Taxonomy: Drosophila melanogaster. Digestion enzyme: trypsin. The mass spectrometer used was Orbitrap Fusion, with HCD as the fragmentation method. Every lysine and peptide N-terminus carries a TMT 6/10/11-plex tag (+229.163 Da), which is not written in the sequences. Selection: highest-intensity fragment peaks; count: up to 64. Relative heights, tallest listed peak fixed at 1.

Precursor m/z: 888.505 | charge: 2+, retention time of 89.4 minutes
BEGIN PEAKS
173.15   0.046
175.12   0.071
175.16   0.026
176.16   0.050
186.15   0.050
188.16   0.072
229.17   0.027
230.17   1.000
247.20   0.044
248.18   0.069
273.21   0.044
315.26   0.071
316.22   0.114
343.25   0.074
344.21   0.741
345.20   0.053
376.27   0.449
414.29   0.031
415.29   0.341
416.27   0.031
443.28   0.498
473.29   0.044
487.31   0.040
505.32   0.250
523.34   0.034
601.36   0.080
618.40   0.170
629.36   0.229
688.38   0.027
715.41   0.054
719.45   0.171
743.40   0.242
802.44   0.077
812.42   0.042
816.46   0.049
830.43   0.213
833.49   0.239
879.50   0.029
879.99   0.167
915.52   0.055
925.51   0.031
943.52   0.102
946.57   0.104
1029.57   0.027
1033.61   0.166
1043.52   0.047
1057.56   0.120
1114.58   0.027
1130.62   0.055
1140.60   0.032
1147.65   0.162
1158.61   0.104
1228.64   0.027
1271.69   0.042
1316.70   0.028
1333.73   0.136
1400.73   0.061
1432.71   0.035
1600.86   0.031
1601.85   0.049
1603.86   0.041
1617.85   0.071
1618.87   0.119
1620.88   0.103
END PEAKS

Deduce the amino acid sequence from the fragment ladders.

Precursor: m/z 888.505; charge: 2+; neutral mass: 1774.995 Da.

Reading from the C-terminal end, the y series starts at water plus a proton (19.018):
y1 376.27: +357.25 = K(+229.16)
y2 505.32: +129.05 = E
y3 618.40: +113.08 = L/I
y4 719.45: +101.05 = T
y5 833.49: +114.04 = N
y6 946.57: +113.08 = L/I
y7 1033.61: +87.04 = S
y8 1147.65: +114.04 = N
y9 1333.73: +186.08 = W
Subtract the last y ion from the whole peptide (MH+): 442.27 = a gap that fits G + R, or N + V, after taking off the terminal +229.16 (order open)

Beginning at a proton (1.007), read the b ions from the N-terminus:
b1 344.21: +343.20 = N with the terminal +229.16
b2 443.28: +99.07 = V
b3 629.36: +186.08 = W
b4 743.40: +114.04 = N
b5 830.43: +87.03 = S
b6 943.52: +113.09 = L/I
b7 1057.56: +114.04 = N
b8 1158.61: +101.05 = T
b9 1271.69: +113.08 = L/I
b10 1400.73: +129.04 = E
From the last b ion up to MH+ less water: 357.26 = K(+229.16)

The match is the peptide NVWNSLNTLEK. Its calculated mass is 1774.998 Da. The steps do not tell L from I, so the letters chosen there are not shown by the ladders.

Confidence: 99%
What each peak is:
m/z 230.17: cleaved tag
m/z 344.21: b1
m/z 443.28: b2
m/z 376.27: y1
m/z 415.29: a2
m/z 505.32: y2
m/z 743.40: b4
m/z 833.49: y5
m/z 629.36: b3
m/z 830.43: b5
m/z 719.45: y4
m/z 618.40: y3
m/z 879.99: p-NH3²⁺
m/z 1033.61: y7
m/z 1147.65: y8
m/z 1333.73: y9
m/z 1057.56: b7
m/z 316.22: a1
m/z 946.57: y6
m/z 1158.61: b8
m/z 943.52: b6
m/z 601.36: a3
m/z 802.44: a5
m/z 1400.73: b10
m/z 1130.62: y8-NH3
m/z 915.52: a6
m/z 715.41: a4
m/z 816.46: y5-NH3
m/z 1271.69: b9
m/z 812.42: b5-H2O
m/z 487.31: y2-H2O
m/z 1140.60: b8-H2O
m/z 925.51: b6-H2O
m/z 879.50: p-H2O²⁺
m/z 1316.70: y9-NH3
m/z 1029.57: a7